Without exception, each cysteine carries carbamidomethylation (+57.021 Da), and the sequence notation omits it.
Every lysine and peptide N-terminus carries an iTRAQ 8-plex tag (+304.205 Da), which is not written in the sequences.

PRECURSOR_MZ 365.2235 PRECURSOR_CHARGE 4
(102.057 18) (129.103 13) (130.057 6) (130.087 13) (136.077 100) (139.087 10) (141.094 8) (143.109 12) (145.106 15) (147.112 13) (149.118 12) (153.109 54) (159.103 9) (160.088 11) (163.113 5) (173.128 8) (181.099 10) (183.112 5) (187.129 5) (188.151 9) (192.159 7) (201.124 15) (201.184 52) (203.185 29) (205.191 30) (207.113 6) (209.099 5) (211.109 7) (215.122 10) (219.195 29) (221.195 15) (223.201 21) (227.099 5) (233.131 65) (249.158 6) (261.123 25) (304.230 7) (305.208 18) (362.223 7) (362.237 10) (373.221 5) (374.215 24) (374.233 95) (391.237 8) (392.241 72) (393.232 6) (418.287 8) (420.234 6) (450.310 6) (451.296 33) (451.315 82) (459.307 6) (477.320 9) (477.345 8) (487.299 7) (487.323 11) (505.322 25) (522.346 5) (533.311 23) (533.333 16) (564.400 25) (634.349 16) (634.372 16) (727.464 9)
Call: SIEPYLK
P(correct): 99%
Formula: C54[13C]14H112N14[15N]2O18; Precursor error: -7.0 ppm; Explained intensity: 29%; Backbone bonds with an ion: 6 of 6; Protein's organism: Felis catus; Observed mass: 1456.865 Da; Stretches of unproven order: none
Fragment ions: 136.077 is immonium Y, 451.315 is y1, 392.241 is b1, 564.400 is y2, 505.322 is b2, 305.208 is whole tag, 634.372 is b3, 487.323 is b2-H2O, 727.464 is y3

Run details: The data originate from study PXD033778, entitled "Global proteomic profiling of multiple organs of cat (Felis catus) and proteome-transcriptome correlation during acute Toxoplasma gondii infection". Sampled organism(s): Felis catus. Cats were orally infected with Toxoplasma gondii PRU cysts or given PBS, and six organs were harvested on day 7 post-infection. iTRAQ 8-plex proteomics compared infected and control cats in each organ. Conditions of this sample: time: 7 days post-infection. The protease here was trypsin. Data acquired on TripleTOF 5600.